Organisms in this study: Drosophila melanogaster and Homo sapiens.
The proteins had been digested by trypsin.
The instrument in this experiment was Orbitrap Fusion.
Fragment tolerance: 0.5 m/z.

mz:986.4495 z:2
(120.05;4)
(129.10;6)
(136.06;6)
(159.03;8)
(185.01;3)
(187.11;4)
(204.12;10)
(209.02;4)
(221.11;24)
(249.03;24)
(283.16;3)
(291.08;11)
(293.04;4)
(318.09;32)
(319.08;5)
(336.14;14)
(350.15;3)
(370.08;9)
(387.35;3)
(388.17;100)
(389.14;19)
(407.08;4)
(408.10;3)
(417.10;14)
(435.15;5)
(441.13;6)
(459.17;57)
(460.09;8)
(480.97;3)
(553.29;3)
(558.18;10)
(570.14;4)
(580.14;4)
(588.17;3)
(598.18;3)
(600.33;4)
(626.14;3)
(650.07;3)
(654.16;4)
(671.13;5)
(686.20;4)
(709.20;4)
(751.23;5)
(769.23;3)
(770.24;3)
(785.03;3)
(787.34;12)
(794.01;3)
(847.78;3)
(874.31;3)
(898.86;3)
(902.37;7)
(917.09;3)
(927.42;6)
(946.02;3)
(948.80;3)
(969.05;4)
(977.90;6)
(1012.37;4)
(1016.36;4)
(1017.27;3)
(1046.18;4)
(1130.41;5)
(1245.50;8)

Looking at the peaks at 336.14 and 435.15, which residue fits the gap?
The spacing of 99.01 matches valine (V), whose residue mass is 99.07.

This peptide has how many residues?
Residue count: 18.

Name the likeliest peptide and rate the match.
TFSVYEDNNDTQVAPSGK - 99%

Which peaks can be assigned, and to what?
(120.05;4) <imm. F>
(129.10;6) <y1-H2O>
(136.06;6) <imm. Y>
(159.03;8) <?>
(185.01;3) <?>
(187.11;4) <y2-NH3>
(204.12;10) <y2>
(209.02;4) <?>
(221.11;24) <a2>
(249.03;24) <b2>
(283.16;3) <?>
(291.08;11) <y3>
(293.04;4) <?>
(318.09;32) <b3-H2O>
(319.08;5) <?>
(336.14;14) <b3>
(350.15;3) <?>
(370.08;9) <y4-H2O>
(387.35;3) <?>
(388.17;100) <y4>
(389.14;19) <y4 iso1>
(407.08;4) <a4>
(408.10;3) <?>
(417.10;14) <b4-H2O>
(435.15;5) <b4>
(441.13;6) <y5-H2O>
(459.17;57) <y5>
(460.09;8) <y5 iso1>
(480.97;3) <?>
(553.29;3) <?>
(558.18;10) <y6>
(570.14;4) <a5>
(580.14;4) <b5-H2O>
(588.17;3) <?>
(598.18;3) <b5>
(600.33;4) <?>
(626.14;3) <?>
(650.07;3) <?>
(654.16;4) <?>
(671.13;5) <?>
(686.20;4) <y7>
(709.20;4) <b6-H2O>
(751.23;5) <?>
(769.23;3) <?>
(770.24;3) <?>
(785.03;3) <?>
(787.34;12) <y8>
(794.01;3) <?>
(847.78;3) <?>
(874.31;3) <?>
(898.86;3) <?>
(902.37;7) <y9>
(917.09;3) <?>
(927.42;6) <?>
(946.02;3) <?>
(948.80;3) <?>
(969.05;4) <?>
(977.90;6) <?>
(1012.37;4) <?>
(1016.36;4) <y10>
(1017.27;3) <y10 iso1>
(1046.18;4) <?>
(1130.41;5) <y11>
(1245.50;8) <y12>